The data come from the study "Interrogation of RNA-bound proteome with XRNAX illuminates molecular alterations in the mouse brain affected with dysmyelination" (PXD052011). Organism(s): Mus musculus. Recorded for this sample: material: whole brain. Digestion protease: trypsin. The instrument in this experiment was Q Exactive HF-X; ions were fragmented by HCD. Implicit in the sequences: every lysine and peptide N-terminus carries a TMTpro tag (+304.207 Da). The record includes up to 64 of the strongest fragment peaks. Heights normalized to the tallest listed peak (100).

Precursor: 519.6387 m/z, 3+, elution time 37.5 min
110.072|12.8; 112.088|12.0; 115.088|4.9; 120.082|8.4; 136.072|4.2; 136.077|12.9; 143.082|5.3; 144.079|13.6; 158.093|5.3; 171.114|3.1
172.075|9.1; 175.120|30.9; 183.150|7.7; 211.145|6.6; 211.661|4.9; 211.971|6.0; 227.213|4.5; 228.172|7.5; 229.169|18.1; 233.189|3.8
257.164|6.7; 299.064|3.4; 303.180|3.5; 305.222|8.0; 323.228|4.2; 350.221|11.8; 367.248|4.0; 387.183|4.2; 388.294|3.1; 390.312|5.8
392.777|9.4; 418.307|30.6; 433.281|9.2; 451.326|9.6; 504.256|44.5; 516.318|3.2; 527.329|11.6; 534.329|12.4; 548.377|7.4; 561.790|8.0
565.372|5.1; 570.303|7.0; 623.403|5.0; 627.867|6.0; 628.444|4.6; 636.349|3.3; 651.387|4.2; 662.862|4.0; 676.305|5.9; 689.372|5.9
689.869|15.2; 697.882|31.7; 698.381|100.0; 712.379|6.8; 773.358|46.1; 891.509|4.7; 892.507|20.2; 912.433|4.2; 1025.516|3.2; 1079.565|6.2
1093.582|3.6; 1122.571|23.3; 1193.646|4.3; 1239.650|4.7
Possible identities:
#1 LPLRPGDSNQR 99%
Formula: C60[13C]7H114N20[15N]2O20
Theoretical neutral mass: 1555.8755 Da
Precursor error: +12.0 ppm
Explained intensity: 34%
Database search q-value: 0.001
From protein: non-specific serine/threonine protein kinase (Lmtk3, A0A3B2WCD2)
Position in protein: 1268-1278
Protein's organism: Mus musculus
Residues the ladder does not order: P2-L3, G6-D7, S8-N9
Labelled peaks: 112.088 (R-NH3 immonium); 158.093 (y1-NH3); 175.120 (y1); 303.180 (y2); 367.248 (int. PLR); 387.183 (y7(2+)); 392.777 (b4(2+)); 504.256 (y4); 527.329 (b7(2+)); 561.790 (y10-NH3(2+)); 570.303 (y10(2+)); 627.867 (b9(2+)); 628.444 (b3); 636.349 (int. PLRPGD); 676.305 (y6); 773.358 (y7); 912.433 (y8-NH3); 1025.516 (y9-NH3); 1122.571 (y10-NH3)